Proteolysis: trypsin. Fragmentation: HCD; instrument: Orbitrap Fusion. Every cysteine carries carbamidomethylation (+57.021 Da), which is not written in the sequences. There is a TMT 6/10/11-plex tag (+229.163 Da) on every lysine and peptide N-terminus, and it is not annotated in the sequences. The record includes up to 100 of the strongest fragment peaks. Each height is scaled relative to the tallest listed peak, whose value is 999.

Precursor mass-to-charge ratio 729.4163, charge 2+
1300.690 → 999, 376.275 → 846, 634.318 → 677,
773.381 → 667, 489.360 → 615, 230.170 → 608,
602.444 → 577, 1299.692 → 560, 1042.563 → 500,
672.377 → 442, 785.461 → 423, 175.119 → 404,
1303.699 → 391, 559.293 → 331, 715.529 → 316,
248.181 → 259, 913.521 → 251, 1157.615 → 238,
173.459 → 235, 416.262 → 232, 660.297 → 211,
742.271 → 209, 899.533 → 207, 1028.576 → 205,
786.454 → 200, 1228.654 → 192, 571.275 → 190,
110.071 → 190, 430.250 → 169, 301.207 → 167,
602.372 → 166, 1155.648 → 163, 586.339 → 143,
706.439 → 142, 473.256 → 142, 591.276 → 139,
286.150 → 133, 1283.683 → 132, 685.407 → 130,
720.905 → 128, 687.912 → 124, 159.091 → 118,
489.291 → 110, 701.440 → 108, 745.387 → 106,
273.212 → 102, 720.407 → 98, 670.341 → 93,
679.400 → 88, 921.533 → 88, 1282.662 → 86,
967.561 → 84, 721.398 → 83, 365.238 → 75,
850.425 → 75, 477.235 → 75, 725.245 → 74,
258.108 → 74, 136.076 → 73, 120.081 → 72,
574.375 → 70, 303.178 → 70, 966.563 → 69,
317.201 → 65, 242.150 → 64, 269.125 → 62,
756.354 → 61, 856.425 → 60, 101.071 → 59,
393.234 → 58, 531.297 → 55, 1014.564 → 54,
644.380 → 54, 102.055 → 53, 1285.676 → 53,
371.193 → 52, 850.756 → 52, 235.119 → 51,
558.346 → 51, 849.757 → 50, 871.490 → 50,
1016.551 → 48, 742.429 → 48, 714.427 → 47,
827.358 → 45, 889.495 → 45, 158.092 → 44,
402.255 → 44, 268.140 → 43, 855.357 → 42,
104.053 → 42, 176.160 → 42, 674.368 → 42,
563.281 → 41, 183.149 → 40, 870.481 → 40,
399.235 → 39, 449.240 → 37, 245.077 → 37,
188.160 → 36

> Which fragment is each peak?
imm(Q) 101.07
imm(E) 102.06
y1-NH3 158.09
y1 175.12
tag ion 230.17
a1 273.21
y2-NH3 286.15
b1 301.21
y2 303.18
IQE internal 371.19
y3-NH3 399.24
a2 402.26
y3 416.26
b2 430.25
a3 531.30
b3 559.29
a4 644.38
b4 672.38
precursor-H2O(2+) 720.41
precursor-NH3(2+) 720.91
b5 785.46
y6 786.45
y7 899.53
b6 913.52
a7 1014.56
y8 1028.58
b7 1042.56
b8 1155.65
y9 1157.62

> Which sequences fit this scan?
{"AEELIQEIQR": "99%"}

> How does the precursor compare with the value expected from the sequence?
Since the calculated m/z is 729.4117, the error works out to +6.3 ppm.

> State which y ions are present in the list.
y1, y2, y3, y6, y7, y8 and y9.

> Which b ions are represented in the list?
b1, b2, b3, b4, b5, b6, b7 and b8.

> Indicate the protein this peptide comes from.
Rab GTPase-binding effector protein 2 (RABEP2, Q9H5N1), residues 173 to 182.